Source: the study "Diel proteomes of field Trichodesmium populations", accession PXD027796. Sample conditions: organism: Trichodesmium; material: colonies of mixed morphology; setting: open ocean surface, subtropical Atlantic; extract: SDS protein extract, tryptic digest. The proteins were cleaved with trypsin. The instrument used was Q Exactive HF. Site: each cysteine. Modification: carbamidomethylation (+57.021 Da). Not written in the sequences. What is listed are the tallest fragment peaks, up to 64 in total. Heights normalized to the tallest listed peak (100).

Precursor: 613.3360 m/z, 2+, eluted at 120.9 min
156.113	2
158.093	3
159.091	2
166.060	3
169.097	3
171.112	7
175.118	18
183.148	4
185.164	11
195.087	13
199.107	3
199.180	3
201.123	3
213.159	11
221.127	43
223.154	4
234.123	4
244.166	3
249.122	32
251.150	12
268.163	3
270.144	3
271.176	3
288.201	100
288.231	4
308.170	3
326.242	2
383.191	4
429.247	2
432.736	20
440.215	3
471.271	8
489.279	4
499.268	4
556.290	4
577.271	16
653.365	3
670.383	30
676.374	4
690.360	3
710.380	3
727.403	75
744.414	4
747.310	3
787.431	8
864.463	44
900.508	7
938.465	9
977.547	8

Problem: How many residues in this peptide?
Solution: 11 amino acid residues.

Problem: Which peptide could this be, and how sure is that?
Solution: TFIHGPLGDLR
Confidence in the match: 99%

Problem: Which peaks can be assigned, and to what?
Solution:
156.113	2 unassigned
158.093	3 y1-NH3
159.091	2 unassigned
166.060	3 unassigned
169.097	3 unassigned
171.112	7 int(LG)
175.118	18 y1
183.148	4 unassigned
185.164	11 unassigned
195.087	13 int(HG)
199.107	3 unassigned
199.180	3 unassigned
201.123	3 unassigned
213.159	11 unassigned
221.127	43 a2
223.154	4 int(IH-CO)
234.123	4 unassigned
244.166	3 unassigned
249.122	32 b2
251.150	12 int(IH)
268.163	3 int(GPL)
270.144	3 unassigned
271.176	3 y2-NH3
288.201	100 y2
288.231	4 unassigned
308.170	3 int(IHG)
326.242	2 unassigned
383.191	4 int(PLGD)
429.247	2 unassigned
432.736	20 y8²⁺
440.215	3 unassigned
471.271	8 a4
489.279	4 y9²⁺
499.268	4 b4
556.290	4 b5
577.271	16 unassigned
653.365	3 unassigned
670.383	30 y6
676.374	4 unassigned
690.360	3 unassigned
710.380	3 y7-NH3
727.403	75 y7
744.414	4 unassigned
747.310	3 unassigned
787.431	8 unassigned
864.463	44 y8
900.508	7 unassigned
938.465	9 b9
977.547	8 y9

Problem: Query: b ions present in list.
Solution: b2, b4, b5 and b9.

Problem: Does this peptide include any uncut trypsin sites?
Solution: No site was missed.

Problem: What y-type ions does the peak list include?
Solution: y1, y2, y6, y7, y8 and y9.

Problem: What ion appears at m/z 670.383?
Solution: The identity of the m/z 670.383 peak is y6: the last 6 residues (PLGDLR), charge 1+.